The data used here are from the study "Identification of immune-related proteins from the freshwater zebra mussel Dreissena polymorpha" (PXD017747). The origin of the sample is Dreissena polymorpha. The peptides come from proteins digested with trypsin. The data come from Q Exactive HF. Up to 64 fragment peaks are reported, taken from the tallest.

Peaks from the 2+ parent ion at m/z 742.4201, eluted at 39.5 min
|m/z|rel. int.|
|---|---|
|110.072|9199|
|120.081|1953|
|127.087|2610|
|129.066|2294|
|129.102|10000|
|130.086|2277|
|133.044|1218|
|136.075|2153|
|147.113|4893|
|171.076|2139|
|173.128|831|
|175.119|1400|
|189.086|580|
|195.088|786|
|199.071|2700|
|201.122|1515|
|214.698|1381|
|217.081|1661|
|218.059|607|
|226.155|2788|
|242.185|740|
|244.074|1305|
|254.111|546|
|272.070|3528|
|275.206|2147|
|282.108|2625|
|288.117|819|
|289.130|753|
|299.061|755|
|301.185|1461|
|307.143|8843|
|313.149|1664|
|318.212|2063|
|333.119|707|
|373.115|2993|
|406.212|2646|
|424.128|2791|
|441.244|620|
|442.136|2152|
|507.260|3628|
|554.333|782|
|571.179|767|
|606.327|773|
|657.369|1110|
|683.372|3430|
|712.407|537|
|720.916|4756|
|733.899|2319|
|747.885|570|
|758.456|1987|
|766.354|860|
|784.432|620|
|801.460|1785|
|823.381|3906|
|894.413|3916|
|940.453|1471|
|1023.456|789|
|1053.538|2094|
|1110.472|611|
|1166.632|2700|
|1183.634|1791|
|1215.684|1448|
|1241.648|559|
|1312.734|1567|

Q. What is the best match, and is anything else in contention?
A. KPSGAIEPC[+57.0215]ILK[+43.0058]K
Confidence: 90%
Competing matches: none found

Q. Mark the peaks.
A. 129.102 is y1-H2O, 147.113 is y1, 683.372 is b7, 226.155 is b2, 1166.632 is b11, 733.899 is prec-NH3^2, 130.086 is y1-NH3, 1053.538 is b10, 318.212 is y2, 801.460 is y6, 313.149 is int PSGA, 940.453 is b9, 301.185 is y2-NH3, 133.044 is imm. C(cam), 554.333 is b6, 441.244 is b5, 784.432 is y6-NH3, 1241.648 is y11-NH3

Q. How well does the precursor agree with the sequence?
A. From the calculated m/z, 742.4187, an error of +1.9 ppm follows.

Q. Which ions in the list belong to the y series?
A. y1, y2 and y6.